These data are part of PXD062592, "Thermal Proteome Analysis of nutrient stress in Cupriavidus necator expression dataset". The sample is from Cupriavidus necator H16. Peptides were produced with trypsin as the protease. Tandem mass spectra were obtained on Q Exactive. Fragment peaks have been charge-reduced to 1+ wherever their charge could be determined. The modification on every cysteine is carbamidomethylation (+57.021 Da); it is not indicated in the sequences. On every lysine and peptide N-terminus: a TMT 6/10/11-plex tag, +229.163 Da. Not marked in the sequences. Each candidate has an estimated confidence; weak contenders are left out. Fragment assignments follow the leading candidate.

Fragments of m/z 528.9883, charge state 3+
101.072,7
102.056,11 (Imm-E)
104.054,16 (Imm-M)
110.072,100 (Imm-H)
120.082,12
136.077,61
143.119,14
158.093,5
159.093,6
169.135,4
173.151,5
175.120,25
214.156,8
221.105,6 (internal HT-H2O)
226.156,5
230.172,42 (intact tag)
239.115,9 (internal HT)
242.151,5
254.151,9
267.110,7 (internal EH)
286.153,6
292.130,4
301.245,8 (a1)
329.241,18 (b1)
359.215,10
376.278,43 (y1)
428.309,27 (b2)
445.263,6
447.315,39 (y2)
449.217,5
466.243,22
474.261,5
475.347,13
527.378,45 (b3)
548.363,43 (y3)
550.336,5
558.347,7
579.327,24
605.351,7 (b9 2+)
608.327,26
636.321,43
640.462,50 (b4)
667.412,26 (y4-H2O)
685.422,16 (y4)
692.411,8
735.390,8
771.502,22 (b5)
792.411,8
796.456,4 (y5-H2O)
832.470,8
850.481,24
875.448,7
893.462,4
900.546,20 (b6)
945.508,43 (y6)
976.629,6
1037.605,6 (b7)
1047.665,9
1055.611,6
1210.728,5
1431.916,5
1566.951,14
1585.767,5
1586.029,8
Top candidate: VVVLMEHTAK [99%]
Monoisotopic mass: 1583.9475 Da; Error: -2.8 ppm; Share of listed intensity explained: 57%; Bond coverage: 9 of 9; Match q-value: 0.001; Source protein: CoA transferase subunit B (H16_A1332, Q0KBZ9); Protein positions: 139-148; Taxon: Cupriavidus necator